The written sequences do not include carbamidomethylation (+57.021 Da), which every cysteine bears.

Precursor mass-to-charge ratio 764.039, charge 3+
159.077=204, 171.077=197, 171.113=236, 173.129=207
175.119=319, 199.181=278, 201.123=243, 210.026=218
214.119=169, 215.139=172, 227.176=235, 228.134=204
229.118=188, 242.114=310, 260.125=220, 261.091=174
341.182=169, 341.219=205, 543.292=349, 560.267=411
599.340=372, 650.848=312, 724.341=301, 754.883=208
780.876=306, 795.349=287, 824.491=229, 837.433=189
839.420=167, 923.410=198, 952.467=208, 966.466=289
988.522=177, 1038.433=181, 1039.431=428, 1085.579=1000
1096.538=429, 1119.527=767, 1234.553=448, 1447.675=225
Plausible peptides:
* TGTVEEILNVDPVQHTYSCK (99%)
PTMs: only the fixed ones; Theoretical neutral mass: 2289.0947 Da; Matched intensity: 40%; Backbone bonds with an ion: 10 of 19; Protein match: Agrin (AGRN, O00468); Residues: 48-67; Order not shown by the fragments: T1-G2, N9-V10, P12-V13, H15-K20
Identified fragments: y9 = 1119.527 | y10 = 1234.553 | y9++ = 560.267 | b3-H2O = 242.114 | y13++ = 780.876 | y12++ = 724.341 | y16++ = 966.466 | y6 = 795.349 | y12 = 1447.675 | b3 = 260.125 | internal-ILN = 341.219 | b2 = 159.077 | y7 = 923.410 | y14++ = 837.433 | b4-H2O = 341.182

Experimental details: Source organism: Homo sapiens. The sample: material: lung tissue; clinical group: adjacent non-malignant lung tissue; method: nanoLC-MS/MS, Q Exactive Plus, data-dependent, label-free. The technique used to fragment the peptides was HCD.